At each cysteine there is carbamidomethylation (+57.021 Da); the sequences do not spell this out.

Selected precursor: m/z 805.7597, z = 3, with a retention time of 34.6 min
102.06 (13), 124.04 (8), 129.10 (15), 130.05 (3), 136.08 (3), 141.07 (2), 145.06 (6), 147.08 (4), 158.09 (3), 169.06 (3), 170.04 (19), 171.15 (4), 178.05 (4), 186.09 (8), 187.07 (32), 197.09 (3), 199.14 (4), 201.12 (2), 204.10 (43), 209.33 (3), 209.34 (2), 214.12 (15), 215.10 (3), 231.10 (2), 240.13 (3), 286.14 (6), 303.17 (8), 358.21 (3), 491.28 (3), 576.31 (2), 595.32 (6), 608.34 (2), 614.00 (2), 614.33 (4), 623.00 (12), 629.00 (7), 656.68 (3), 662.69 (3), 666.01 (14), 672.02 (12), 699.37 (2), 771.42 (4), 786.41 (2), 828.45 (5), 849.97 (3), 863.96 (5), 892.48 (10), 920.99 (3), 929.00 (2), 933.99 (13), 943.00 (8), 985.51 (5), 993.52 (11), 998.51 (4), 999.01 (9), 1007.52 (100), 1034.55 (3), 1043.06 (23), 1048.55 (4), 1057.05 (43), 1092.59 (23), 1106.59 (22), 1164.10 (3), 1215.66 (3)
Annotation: {"y2 +NA": 204.10, "y3 +V": 303.17, "b13^2": 771.42, "b14^2 +N": 828.45, "b15^2 +A": 863.96, "b16^2 +G": 892.48, "b17^2 +T": 943.00, "b18^2 +E": 1007.52, "b19^2 +V": 1057.05, "b20^2 +V": 1106.59, "y2-H2O": 186.09, "y2-NH3": 187.07, "y3-NH3": 286.14, "b17-H2O^2": 933.99, "b18-H2O^2": 998.51, "b18-NH3^2": 999.01, "b19-NH3^2": 1048.55, "internal VV-CO": 171.15, "internal VV": 199.14, "internal VN": 214.12, "internal ET": 231.10, "immonium E": 102.06}
Putative peptide: KAQDRETLTTRIQNAGTEVVNA
Probability: 90%
Mods: none; Error: +2.4 ppm; Matched intensity: 60%

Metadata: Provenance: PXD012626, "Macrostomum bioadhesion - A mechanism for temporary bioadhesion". Species of origin: Macrostomum lignano. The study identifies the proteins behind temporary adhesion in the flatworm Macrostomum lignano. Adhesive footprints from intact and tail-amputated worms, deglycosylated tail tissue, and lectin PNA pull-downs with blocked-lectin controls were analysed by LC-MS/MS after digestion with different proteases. Recorded for this sample: strain: DV1; material: tail tissue; extract: deglycosylated. The digestion used Lys-N. Spectra were acquired by HCD fragmentation; the instrument was Q Exactive.